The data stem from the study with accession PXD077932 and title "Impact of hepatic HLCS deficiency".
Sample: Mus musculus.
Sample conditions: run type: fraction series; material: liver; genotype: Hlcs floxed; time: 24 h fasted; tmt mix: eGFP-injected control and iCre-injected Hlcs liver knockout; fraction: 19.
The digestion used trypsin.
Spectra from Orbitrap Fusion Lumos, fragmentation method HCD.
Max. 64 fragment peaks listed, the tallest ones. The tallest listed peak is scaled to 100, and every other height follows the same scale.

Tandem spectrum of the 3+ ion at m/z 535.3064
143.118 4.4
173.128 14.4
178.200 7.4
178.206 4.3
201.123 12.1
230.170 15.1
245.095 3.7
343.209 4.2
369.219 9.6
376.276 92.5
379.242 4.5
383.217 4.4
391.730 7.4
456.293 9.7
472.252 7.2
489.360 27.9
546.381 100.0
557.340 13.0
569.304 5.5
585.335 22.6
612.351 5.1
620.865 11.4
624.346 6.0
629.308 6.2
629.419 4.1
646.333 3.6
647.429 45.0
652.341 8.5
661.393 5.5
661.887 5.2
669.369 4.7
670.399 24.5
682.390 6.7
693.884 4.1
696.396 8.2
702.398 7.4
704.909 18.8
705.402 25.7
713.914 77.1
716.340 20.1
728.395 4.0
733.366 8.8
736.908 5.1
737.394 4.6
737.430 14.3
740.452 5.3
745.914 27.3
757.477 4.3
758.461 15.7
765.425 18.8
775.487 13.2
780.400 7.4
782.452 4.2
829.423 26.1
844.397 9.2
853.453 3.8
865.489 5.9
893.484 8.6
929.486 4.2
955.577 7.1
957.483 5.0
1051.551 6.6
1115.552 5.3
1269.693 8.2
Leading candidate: ISVREPM(ox)QTGIK(tmt)
Confidence: near certain
Other possibilities: none found
PTMs: oxidation on M7 and a TMT 6/10/11-plex tag on K12
Molecular formula: C66[13C]4H123N18[15N]O21S
Precursor mass error: +0.5 ppm
Explained intensity: 73%
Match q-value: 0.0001
Protein: ATP synthase F(1) complex subunit alpha, mitochondrial (Atp5f1a, Q03265)
Measured neutral mass: 1602.897 Da
Peaks accounted for:
y3 546.381
y1 376.276
y11-64^2 713.914
y4 647.429
y2 489.360
y11^2 745.914
b7 829.423
y10-64^2 670.399
b5 585.335
b7-64 765.425
y5-17 758.461
tag ion 230.170
a2 173.128
y5 775.487
a5 557.340
b2 201.123
b4 456.293
b8-64 893.484
y10^2 702.398
SVRE internal 472.252
y7-64 955.577
b6 682.390
b10-64 1051.551
b10 1115.552
y11-18^2 736.908
b8 957.483
y11-17^2 737.394
y5-18^2 379.242
y5-18 757.477
SVR internal 343.209
a8 929.486
y10-17^2 693.884
y4-18 629.419
PM(ox) internal 245.095